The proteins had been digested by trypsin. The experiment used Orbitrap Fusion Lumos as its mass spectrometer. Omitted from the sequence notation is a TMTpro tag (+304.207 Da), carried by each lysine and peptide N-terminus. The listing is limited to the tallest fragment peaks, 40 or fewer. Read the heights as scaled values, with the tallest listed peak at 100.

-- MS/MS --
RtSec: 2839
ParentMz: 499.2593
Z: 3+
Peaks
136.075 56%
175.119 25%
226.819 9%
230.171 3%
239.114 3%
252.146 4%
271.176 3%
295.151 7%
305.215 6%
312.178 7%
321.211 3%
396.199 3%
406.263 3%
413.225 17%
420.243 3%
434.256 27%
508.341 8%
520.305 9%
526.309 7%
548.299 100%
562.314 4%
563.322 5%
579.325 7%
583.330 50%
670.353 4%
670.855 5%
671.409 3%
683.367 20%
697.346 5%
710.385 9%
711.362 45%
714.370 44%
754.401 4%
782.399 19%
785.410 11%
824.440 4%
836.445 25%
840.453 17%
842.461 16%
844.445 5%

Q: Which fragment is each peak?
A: 175.119 is y1 | 312.178 is y2 | 413.225 is y3 | 526.309 is y4 | 583.330 is y5 | 714.370 is y6 | 785.410 is y7 | 434.256 is b1 | 548.299 is b2 | 711.362 is b3 | 782.399 is b4 | 295.151 is y2-NH3 | 396.199 is y3-NH3 | 697.346 is y6-NH3 | 406.263 is a1 | 520.305 is a2 | 683.367 is a3 | 754.401 is a4 | 239.114 is internal-TH | 136.075 is immonium Y | 305.215 is tag ion

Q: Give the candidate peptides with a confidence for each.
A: ENYAMGLTHR 99%

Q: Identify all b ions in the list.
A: b1, b2, b3 and b4.

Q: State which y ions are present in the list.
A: y1, y2, y3, y4, y5, y6 and y7.

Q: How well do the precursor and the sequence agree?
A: From the calculated m/z, 499.2597, an error of -0.9 ppm follows.